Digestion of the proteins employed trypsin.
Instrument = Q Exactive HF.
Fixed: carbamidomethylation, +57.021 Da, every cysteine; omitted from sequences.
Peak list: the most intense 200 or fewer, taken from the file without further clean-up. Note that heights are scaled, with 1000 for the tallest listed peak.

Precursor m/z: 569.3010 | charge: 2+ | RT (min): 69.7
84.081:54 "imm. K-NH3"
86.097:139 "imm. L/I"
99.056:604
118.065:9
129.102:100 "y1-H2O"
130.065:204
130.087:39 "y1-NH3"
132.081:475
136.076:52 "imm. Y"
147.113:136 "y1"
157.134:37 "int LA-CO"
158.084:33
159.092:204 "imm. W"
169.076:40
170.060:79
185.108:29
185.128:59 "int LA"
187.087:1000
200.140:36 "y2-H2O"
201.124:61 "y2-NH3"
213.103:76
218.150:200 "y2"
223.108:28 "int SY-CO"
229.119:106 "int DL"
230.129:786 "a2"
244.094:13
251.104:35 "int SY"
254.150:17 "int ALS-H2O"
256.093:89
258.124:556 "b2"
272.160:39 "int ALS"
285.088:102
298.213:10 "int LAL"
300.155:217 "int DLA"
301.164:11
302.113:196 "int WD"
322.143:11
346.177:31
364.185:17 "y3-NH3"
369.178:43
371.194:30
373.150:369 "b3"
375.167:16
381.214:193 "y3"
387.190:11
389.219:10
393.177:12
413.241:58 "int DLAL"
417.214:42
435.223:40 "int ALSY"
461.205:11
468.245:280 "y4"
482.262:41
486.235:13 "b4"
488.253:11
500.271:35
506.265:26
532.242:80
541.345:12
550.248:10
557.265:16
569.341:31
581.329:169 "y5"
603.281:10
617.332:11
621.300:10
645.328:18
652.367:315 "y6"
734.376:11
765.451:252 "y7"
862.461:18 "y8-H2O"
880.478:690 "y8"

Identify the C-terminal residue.
Lysine, K.

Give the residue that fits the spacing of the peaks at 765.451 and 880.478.
Here the gap is 115.027, a match for aspartate (D) with its residue mass of 115.027.

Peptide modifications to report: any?
None to report.

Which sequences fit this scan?
  AWDLALSYAK: 99%